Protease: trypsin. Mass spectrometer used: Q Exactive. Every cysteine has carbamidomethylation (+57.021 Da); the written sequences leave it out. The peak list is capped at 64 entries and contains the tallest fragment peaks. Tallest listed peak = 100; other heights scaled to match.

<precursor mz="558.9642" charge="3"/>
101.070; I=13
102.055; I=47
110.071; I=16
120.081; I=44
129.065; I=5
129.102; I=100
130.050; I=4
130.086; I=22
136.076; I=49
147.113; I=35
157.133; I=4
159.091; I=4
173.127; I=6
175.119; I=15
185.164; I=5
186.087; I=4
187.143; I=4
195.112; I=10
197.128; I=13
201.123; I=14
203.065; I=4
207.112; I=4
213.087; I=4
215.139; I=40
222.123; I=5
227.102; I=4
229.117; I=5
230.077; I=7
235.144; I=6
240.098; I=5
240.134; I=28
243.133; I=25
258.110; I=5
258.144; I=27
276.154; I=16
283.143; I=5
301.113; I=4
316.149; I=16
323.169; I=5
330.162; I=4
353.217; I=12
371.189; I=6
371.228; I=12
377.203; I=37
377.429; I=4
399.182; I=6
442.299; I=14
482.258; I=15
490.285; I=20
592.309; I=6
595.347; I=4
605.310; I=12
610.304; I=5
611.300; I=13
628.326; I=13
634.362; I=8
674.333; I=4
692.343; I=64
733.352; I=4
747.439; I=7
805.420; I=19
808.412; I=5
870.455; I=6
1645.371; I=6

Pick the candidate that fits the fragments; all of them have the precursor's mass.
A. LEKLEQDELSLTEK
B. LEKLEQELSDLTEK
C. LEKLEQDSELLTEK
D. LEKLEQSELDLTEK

B, namely LEKLEQELSDLTEK.

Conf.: confident, 99%
Interpreted peaks:
101.070 imm(Q)
102.055 imm(E)
129.102 y1-H2O
130.086 y1-NH3
147.113 y1
215.139 a2
243.133 b2
258.144 y2-H2O
276.154 y2
316.149 int. LSD
330.162 int. ELS
353.217 b3-H2O
371.189 int. LEQ
371.228 b3
377.203 y3
490.285 y4
595.347 b5-H2O
605.310 y5
674.333 y6-H2O
692.343 y6
805.420 y7
870.455 b7